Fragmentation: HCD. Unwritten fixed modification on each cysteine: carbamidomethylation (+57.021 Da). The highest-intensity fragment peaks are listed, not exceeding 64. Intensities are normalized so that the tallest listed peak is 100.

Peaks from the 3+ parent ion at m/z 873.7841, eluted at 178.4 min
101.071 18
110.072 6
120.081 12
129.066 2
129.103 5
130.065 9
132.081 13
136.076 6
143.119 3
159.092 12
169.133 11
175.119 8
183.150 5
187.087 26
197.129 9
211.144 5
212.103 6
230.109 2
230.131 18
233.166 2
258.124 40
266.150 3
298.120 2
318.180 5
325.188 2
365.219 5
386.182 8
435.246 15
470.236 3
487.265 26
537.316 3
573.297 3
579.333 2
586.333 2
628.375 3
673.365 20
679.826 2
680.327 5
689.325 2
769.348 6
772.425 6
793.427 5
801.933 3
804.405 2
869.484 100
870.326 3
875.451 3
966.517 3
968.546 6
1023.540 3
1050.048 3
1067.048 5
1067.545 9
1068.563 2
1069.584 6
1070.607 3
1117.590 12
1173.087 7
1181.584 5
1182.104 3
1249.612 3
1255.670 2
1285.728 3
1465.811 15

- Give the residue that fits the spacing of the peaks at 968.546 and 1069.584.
  gap=101.038; residue=threonine (T); residue mass=101.048

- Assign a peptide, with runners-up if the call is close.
  AWQTSNN[+0.9840]TLHPLWTVPVSVPGGTR - very likely; else AWQTSN[+0.9840]NTLHPLWTVPVSVPGGTR - long shot
Same sequence; the site is what is uncertain.

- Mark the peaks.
  y1	175.119
y5	487.265
y6	586.333
y7	673.365
y8	772.425
y9	869.484
y9 2+	435.246
y10	968.546
y11	1069.584
y12	1255.670
y14	1465.811
y15 2+	801.933
y18 2+	966.517
y19 2+	1023.540
y21 2+	1117.590
b2	258.124
b3	386.182
b19 2+	1067.048
y5-NH3	470.236
y15-NH3 2+	793.427
y22-NH3 2+	1173.087
a2	230.131
int(VP-CO)	169.133
int(PL-CO)	183.150
int(VP)	197.129
int(PL)	211.144
int(PGG)	212.103
imm. Q	101.071
imm. H	110.072
imm. W	159.092
b19 2+ isotope	1067.545